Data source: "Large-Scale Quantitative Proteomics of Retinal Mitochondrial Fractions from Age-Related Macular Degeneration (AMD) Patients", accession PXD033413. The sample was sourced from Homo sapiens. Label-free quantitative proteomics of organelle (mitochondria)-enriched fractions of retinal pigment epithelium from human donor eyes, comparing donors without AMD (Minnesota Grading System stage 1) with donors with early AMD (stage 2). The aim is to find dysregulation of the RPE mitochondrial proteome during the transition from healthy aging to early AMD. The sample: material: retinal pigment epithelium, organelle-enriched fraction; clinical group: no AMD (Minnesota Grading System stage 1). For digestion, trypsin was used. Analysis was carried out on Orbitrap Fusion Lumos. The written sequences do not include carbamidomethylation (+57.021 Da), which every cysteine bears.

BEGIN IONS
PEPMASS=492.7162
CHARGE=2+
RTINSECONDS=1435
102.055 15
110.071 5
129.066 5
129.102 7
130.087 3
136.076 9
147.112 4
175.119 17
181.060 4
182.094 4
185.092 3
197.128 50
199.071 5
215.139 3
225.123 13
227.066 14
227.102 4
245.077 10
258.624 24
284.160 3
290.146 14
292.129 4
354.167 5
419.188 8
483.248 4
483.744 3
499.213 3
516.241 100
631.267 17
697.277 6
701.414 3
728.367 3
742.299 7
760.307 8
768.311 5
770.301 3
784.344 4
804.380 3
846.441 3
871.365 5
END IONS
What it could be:
  [-18.0106]-EIEDPEDR - 0.75
  anything else - 0.25
Peaks accounted for:
  516.241 y(4)
  197.128 a(2)
  258.624 y(4) 2+
  175.119 y(1)
  631.267 y(5)
  102.055 immonium E
  227.066 internal-ED-H2O
  290.146 y(2)
  225.123 b(2)
  245.077 internal-ED
  760.307 y(6)
  419.188 y(3)
  742.299 y(6)-H2O
  354.167 b(3)
  227.102 internal-PE
  499.213 y(4)-NH3